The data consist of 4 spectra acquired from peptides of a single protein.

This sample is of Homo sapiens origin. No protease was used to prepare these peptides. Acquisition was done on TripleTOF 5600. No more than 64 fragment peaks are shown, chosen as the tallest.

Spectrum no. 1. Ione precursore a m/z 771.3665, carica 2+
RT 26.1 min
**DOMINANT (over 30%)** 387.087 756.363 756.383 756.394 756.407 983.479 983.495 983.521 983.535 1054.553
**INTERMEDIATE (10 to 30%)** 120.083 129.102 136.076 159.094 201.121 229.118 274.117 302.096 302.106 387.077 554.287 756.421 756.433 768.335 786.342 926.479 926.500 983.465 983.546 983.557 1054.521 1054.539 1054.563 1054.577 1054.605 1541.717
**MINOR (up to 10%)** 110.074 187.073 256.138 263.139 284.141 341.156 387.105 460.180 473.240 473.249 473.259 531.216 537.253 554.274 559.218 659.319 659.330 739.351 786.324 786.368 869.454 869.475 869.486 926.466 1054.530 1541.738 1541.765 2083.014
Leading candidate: GEDWAGGLPWGGRSP
Conf.: confident
Annotated peaks: 473.249 [y5]; 659.330 [y6]; 756.383 [y7]; 869.454 [y8]; 926.479 [y9]; 983.495 [y10]; 1054.539 [y11]; 187.073 [b2]; 302.096 [b3]; 559.218 [b5]; 786.342 [b8]; 739.351 [y7-17]; 768.335 [b8-18]; 531.216 [a5]; 1541.717 [p]; 554.287 [int(PWGGR)]; 159.094 [imm. W]

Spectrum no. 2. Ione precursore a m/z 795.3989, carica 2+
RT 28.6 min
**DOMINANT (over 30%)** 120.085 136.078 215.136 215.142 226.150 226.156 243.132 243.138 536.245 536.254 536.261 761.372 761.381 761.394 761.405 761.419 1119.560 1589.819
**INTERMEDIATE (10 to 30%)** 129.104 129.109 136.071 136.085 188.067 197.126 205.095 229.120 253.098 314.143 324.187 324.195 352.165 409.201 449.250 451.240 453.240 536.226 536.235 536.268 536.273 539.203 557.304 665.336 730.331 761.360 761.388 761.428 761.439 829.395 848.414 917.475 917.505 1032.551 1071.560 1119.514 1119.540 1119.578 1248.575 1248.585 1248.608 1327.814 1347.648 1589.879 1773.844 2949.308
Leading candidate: ELVESDGVPKPSFW
Conf.: confident
Annotated peaks: 205.095 [y1]; 352.165 [y2]; 536.254 [y4]; 761.394 [y6]; 917.475 [y8]; 1119.540 [y10]; 1248.585 [y11]; 1347.648 [y12]; 243.132 [b2]; 730.331 [b7]; 829.395 [b8]; 665.336 [y12-18^2+]; 324.195 [b3-18]; 453.240 [b4-18]; 215.142 [a2]; 557.304 [int(PKPSF)]

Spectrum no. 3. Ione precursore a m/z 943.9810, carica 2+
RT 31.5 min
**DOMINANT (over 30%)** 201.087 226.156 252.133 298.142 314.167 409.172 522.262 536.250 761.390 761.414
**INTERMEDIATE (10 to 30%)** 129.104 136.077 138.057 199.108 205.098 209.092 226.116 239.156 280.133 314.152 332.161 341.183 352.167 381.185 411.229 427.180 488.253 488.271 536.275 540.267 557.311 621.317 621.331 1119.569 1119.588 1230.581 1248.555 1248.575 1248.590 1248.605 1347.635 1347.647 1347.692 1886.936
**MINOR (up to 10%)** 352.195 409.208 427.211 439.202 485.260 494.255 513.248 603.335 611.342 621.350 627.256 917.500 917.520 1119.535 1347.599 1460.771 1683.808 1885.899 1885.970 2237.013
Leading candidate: EPAELVESDGVPKPSFW
Conf.: fairly confident
Annotated peaks: 205.098 [y1]; 352.167 [y2]; 439.202 [y3]; 536.250 [y4]; 761.390 [y6]; 917.500 [y8]; 1119.535 [y10]; 1248.590 [y11]; 1347.647 [y12]; 1460.771 [y13]; 298.142 [b3]; 427.180 [b4]; 540.267 [b5]; 1230.581 [y11-18]; 209.092 [b2-18]; 280.133 [b3-18]; 409.172 [b4-18]; 522.262 [b5-18]; 621.331 [b6-18]; 199.108 [a2]; 201.087 [int(AE)]; 226.156 [int(PK)]; 314.152 [int(PSF-18)]; 332.161 [int(PSF)]; 557.311 [int(PKPSF)]

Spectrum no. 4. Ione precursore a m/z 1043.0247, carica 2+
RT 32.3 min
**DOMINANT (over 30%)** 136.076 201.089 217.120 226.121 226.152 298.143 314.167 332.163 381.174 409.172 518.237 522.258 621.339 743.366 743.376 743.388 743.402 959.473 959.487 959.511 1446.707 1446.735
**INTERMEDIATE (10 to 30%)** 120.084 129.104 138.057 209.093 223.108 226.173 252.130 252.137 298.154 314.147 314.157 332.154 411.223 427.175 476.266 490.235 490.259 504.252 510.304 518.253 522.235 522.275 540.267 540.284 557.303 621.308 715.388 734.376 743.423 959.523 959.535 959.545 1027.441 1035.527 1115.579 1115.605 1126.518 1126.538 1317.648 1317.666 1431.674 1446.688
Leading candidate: EPAELVESDGVPKPSFWPT
Conf.: confident
Annotated peaks: 217.120 [y2]; 959.487 [y8]; 1115.579 [y10]; 1317.648 [y12]; 1446.688 [y13]; 298.143 [b3]; 427.175 [b4]; 540.267 [b5]; 1027.441 [b10]; 1126.518 [b11]; 209.093 [b2-18]; 409.172 [b4-18]; 522.258 [b5-18]; 1431.674 [b14-17]; 314.167 [int(AEL)]; 411.223 [int(PAEL)]; 518.237 [int(PSFW)]; 557.303 [int(PKPSF)]; 743.388 [int(PKPSFW)]

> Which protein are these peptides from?
Interleukin-21 receptor (IL21R, Q9HBE5).

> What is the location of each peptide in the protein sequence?
EPAELVESDGVPKPSFW (336-352), EPAELVESDGVPKPSFWPT (336-354), ELVESDGVPKPSFW (339-352), GEDWAGGLPWGGRSP (456-470).

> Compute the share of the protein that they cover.
Residue count: 34 covered of 538 total (6%).